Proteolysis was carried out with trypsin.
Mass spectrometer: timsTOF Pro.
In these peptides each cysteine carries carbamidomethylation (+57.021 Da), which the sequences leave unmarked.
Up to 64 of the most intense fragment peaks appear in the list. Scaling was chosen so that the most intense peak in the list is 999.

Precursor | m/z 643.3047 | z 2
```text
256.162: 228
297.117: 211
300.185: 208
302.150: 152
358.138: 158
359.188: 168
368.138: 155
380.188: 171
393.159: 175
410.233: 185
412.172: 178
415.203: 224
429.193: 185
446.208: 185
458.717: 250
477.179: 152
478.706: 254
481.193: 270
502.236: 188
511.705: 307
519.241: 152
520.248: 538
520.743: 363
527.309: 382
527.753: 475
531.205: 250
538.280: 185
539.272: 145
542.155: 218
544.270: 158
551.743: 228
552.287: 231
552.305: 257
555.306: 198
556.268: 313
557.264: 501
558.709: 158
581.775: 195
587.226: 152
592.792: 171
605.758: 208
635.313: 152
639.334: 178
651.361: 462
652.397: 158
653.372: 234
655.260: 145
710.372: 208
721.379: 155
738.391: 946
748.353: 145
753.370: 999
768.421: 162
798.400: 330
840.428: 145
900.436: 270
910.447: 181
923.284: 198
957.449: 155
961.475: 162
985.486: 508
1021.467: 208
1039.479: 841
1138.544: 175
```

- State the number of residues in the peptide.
  12 residues in total.

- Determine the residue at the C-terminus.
  E, that is, glutamate.

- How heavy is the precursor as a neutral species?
  Evaluating 2 × (m/z − 1.00728) gives 1284.595 Da.

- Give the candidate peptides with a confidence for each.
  {"LHGPFVSDGEVE": "confident, 98%"}

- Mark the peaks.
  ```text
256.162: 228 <n/a>
297.117: 211 <n/a>
300.185: 208 <n/a>
302.150: 152 <int(GPF)>
358.138: 158 <n/a>
359.188: 168 <n/a>
368.138: 155 <n/a>
380.188: 171 <n/a>
393.159: 175 <n/a>
410.233: 185 <n/a>
412.172: 178 <n/a>
415.203: 224 <n/a>
429.193: 185 <n/a>
446.208: 185 <n/a>
458.717: 250 <n/a>
477.179: 152 <n/a>
478.706: 254 <n/a>
481.193: 270 <n/a>
502.236: 188 <n/a>
511.705: 307 <n/a>
519.241: 152 <n/a>
520.248: 538 <b10++>
520.743: 363 <n/a>
527.309: 382 <n/a>
527.753: 475 <n/a>
531.205: 250 <n/a>
538.280: 185 <n/a>
539.272: 145 <n/a>
542.155: 218 <n/a>
544.270: 158 <n/a>
551.743: 228 <n/a>
552.287: 231 <b5+>
552.305: 257 <n/a>
555.306: 198 <n/a>
556.268: 313 <n/a>
557.264: 501 <n/a>
558.709: 158 <n/a>
581.775: 195 <n/a>
587.226: 152 <n/a>
592.792: 171 <n/a>
605.758: 208 <n/a>
635.313: 152 <n/a>
639.334: 178 <n/a>
651.361: 462 <b6+>
652.397: 158 <n/a>
653.372: 234 <n/a>
655.260: 145 <n/a>
710.372: 208 <n/a>
721.379: 155 <n/a>
738.391: 946 <b7+>
748.353: 145 <n/a>
753.370: 999 <n/a>
768.421: 162 <n/a>
798.400: 330 <n/a>
840.428: 145 <n/a>
900.436: 270 <n/a>
910.447: 181 <b9+>
923.284: 198 <n/a>
957.449: 155 <n/a>
961.475: 162 <n/a>
985.486: 508 <n/a>
1021.467: 208 <b10-H2O+>
1039.479: 841 <b10+>
1138.544: 175 <b11+>
```

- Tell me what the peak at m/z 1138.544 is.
  mz=1138.544; ion=b11+; description=the first 11 residues (LHGPFVSDGEV), charge 1+

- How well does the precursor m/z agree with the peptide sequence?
  The computed m/z is 643.3066; the error is therefore -2.9 ppm.

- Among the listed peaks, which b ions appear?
  b5, b6, b7, b9, b10 and b11.